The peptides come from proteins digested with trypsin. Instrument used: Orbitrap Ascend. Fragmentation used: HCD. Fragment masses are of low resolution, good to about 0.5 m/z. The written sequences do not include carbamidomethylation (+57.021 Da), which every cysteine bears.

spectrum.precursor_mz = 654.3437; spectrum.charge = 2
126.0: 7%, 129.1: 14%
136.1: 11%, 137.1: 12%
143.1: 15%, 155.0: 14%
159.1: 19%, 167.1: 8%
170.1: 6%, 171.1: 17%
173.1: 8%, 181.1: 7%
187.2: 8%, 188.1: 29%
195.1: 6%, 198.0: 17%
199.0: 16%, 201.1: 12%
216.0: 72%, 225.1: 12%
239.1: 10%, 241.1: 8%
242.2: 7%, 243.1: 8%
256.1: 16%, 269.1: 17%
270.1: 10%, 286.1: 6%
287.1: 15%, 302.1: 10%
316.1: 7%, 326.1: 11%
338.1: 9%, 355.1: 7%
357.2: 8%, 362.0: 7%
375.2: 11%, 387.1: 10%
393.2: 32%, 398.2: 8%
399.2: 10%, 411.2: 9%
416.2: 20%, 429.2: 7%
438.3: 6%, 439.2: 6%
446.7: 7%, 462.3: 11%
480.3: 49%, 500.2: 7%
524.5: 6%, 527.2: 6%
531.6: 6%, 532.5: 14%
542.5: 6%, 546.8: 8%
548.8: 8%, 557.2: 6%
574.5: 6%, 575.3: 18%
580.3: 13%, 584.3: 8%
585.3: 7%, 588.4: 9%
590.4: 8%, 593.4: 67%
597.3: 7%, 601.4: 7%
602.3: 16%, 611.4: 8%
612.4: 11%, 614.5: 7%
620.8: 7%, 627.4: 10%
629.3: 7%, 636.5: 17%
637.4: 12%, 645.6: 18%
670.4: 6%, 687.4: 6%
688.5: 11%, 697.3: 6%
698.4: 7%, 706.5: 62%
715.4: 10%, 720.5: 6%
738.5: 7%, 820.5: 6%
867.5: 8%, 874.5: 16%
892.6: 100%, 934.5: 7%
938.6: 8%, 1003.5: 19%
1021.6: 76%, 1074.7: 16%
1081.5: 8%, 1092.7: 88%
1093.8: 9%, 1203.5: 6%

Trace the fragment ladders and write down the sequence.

The precursor is at m/z 654.3437, its charge is 2+, and its neutral mass is 1306.673 Da.

The y ladder begins at 19.018 (water plus a proton) and is read from the C-terminus:
y(n) 155.0: +136.0 = an unassigned stretch
y(n) 256.1: +101.1 = T
y(n) 393.2: +137.1 = H
y(n) 480.3: +87.1 = S
y(n) 593.4: +113.1 = L/I
y(n) 706.5: +113.1 = L/I
y(n) 892.6: +186.1 = W
y(n) 1021.6: +129.0 = E
y(n) 1092.7: +71.1 = A
From the last y ion to the whole peptide (MH+): 215.0 = maybe K/Q + S, or N + T; order not shown

Take a proton (1.007) as the start and read the b series from the N-terminus:
b2 216.0: +215.0 = maybe K/Q + S, or N + T; order not shown
b3 287.1: +71.1 = A
b4 416.2: +129.1 = E
b5 602.3: +186.1 = W
b6 715.4: +113.1 = L/I

The steps fix [215.0]AEWLLSHT[136.0], where a mass stands for residues that they leave open. Leu and Ile weigh the same, so both are written L.

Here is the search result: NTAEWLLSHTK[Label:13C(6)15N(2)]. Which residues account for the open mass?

- NT: calculated 215.091, observed 215.0
- K[Label:13C(6)15N(2)]: calculated 136.109, observed 136.0
The whole peptide comes to 1306.676 Da, against 1306.673 measured.

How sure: 0.99
Peak assignments: y1-H2O = 137.1, y1 = 155.0, immonium W = 159.1, a2 = 188.1, b2-H2O = 198.0, b2 = 216.0, y2-NH3 = 239.1, y2 = 256.1, b3-H2O = 269.1, b3 = 287.1, y3-H2O = 375.2, y3 = 393.2, b4-H2O = 398.2, b4-NH3 = 399.2, b4 = 416.2, y4-H2O = 462.3, y4 = 480.3, y9 2+ = 546.8, y5-H2O = 575.3, b5-H2O = 584.3, y5 = 593.4, b5 = 602.3, precursor-H2O 2+ = 645.6, a6 = 687.4, y6-H2O = 688.5, b6-H2O = 697.3, b6-NH3 = 698.4, y6 = 706.5, b6 = 715.4, y7-H2O = 874.5, y7 = 892.6, y8-H2O = 1003.5, y8 = 1021.6, y9-H2O = 1074.7, y9 = 1092.7, y9 13C = 1093.8